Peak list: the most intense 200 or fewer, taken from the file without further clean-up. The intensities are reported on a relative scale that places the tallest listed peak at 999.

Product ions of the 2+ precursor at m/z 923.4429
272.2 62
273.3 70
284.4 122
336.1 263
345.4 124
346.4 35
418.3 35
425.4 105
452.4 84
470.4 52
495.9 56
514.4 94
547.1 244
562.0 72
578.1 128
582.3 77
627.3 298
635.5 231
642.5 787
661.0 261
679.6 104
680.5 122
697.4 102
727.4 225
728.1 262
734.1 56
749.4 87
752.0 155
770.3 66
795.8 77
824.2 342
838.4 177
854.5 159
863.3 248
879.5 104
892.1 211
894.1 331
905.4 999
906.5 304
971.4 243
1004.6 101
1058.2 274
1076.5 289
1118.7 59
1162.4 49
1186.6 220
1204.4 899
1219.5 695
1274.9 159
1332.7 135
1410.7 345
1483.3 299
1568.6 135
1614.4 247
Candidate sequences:
#1 C[Trioxidation]FNTLTNSFQPSLLGR, probability 85%
Chemical formula: C79H124N22O27S; Matched intensity: 38%; Backbone bonds with an ion: 7 of 15; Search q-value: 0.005
Peak identities:
- y3, 345.4
- b4-H2O, 495.9
- b5, 627.3
- y6, 642.5
- b6, 728.1
- y7, 770.3
- b7-H2O, 824.2
- y9, 1004.6
- b9, 1076.5
- y10, 1118.7
- b10-H2O, 1186.6
- b10, 1204.4
- y11, 1219.5
- y12, 1332.7

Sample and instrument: Sample species: Homo sapiens. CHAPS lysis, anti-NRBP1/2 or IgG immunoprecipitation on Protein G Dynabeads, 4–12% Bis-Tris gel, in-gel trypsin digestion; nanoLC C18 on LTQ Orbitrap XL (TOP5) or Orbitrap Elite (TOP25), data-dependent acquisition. Sample details: strain: MCF-7; material: cells; extract: immunoprecipitate, in-gel trypsin digest. Digestion: trypsin. The fragment scans are low resolution (about ±0.5 m/z).